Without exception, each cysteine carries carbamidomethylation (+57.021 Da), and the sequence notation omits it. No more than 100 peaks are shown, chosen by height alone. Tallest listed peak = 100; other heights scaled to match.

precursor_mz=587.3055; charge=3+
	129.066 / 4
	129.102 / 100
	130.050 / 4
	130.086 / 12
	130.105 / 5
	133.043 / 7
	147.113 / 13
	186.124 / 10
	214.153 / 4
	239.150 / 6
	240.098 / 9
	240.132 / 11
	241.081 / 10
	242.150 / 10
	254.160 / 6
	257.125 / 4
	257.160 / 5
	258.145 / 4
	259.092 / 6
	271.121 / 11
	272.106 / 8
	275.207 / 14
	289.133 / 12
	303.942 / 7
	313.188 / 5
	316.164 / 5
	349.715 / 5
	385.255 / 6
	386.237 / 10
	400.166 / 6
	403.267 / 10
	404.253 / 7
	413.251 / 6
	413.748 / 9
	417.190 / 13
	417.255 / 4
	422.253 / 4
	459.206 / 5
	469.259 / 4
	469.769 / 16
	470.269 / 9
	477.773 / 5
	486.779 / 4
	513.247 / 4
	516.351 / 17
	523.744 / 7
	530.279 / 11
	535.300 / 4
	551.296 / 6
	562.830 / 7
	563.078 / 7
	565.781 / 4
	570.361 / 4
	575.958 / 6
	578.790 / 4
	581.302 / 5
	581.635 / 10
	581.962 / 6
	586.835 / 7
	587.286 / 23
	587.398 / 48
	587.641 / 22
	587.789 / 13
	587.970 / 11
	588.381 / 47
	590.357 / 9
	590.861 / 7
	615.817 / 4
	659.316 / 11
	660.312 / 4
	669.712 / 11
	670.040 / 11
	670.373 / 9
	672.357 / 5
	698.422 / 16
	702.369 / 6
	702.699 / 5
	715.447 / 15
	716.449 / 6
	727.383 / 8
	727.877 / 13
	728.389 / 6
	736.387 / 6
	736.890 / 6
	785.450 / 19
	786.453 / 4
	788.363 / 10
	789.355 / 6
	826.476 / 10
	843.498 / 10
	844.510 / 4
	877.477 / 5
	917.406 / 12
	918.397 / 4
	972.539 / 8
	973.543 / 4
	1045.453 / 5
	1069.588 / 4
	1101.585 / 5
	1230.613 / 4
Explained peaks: 147.113 y1 +K, 275.207 y2 +K, 403.267 y3 +Q, 516.351 y4 +L, 715.447 y6 +QA, 843.498 y7 +Q, 422.253 y7(2+), 972.539 y8 +E, 486.779 y8(2+), 1101.585 y9 +E, 551.296 y9(2+), 1230.613 y10 +E, 615.817 y10(2+), 672.357 y11(2+) +L, 736.387 y12(2+) +Q, 289.133 b2 +CK, 417.190 b3 +Q, 530.279 b4 +L, 659.316 b5 +E, 788.363 b6 +E, 917.406 b7 +E, 459.206 b7(2+), 1045.453 b8 +Q, 129.102 y1-18, 130.086 y1-17, 385.255 y3-18, 386.237 y3-17, 570.361 y5-17, 698.422 y6-17, 349.715 y6-17(2+), 826.476 y7-17, 413.748 y7-17(2+), 477.773 y8-18(2+), 727.383 y12-18(2+), 727.877 y12-17(2+), 271.121 b2-18, 272.106 b2-17, 400.166 b3-17, 513.247 b4-17, 257.125 b4-17(2+), 133.043 a1, 581.302 prec-18(3+), 581.635 prec-17(3+), 214.153 QL-28 internal, 241.081 EE-18 internal, 242.150 QL internal, 257.160 KQ internal, 259.092 EE internal, 313.188 QAL internal, 130.105 y1-18 isotope, 716.449 y6 isotope, 736.890 y12(2+) isotope, 973.543 y8 isotope
Potential peptides:
  CKQLEEEQQALQKK - confident
Mods: only the fixed ones
Precursor mass error: +0.7 ppm
Bonds covered: 11 of 13
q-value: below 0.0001
Species: Mus musculus

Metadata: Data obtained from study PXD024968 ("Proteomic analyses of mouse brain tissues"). The biological source of the sample is Mus musculus. enzyme=trypsin. Acquired on Q Exactive HF with HCD.